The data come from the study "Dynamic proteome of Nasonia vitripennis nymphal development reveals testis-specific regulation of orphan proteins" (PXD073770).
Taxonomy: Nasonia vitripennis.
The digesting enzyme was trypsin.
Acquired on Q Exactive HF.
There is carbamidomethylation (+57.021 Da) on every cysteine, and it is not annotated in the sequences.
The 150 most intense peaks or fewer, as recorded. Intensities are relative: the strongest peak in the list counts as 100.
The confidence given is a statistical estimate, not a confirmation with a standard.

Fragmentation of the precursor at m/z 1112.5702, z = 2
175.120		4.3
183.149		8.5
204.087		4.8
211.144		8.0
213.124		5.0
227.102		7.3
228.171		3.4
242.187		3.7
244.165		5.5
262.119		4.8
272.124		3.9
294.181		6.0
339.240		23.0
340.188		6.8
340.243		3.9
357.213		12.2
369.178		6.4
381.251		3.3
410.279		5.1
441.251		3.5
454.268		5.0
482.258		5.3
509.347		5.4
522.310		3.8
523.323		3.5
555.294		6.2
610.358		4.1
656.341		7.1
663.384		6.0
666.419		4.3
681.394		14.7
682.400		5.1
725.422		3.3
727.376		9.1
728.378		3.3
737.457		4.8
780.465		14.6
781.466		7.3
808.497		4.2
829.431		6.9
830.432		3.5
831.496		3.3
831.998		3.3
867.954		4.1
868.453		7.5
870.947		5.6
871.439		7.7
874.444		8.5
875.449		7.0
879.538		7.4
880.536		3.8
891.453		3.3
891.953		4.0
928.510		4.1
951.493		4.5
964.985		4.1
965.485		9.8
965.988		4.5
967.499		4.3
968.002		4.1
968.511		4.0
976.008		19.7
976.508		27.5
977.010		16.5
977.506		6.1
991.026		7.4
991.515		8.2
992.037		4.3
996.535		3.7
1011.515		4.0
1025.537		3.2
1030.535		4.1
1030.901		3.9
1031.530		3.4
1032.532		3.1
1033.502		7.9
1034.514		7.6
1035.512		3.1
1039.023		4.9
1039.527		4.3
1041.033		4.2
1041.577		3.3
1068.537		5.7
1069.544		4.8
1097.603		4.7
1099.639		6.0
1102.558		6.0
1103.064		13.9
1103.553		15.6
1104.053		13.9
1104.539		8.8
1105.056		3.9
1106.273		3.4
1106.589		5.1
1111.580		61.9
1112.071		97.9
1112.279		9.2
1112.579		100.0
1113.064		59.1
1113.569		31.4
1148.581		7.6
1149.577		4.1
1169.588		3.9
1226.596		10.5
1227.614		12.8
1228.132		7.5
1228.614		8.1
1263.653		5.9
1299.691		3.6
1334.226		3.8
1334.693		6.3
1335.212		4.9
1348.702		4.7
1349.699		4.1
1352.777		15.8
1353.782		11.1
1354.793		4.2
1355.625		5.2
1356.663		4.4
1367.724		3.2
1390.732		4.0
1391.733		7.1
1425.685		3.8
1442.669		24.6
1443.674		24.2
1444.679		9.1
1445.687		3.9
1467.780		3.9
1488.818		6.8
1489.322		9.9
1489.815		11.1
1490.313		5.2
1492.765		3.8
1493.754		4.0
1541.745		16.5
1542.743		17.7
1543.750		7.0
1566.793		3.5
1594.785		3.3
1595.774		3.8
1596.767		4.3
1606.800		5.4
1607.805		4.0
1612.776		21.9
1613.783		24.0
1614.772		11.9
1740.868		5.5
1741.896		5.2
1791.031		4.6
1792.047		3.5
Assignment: FNLDKNTQDFTGHALALYR
Confidence in the match: strong, 90%
Could also be: none
Modified residues: none
Formula: C100H150N28O30
Calculated mass: 2223.1073 Da
Precursor error: +8.4 ppm
Fragment matches: 175.120 (y1) | 262.119 (b2) | 522.310 (y4) | 867.954 (y15(2+)) | 868.453 (y15(2+) 13C) | 1039.023 (y18(2+)) | 1039.527 (y18(2+) 13C) | 1263.653 (y11) | 1492.765 (y13) | 1606.800 (y14) | 1607.805 (y14 13C)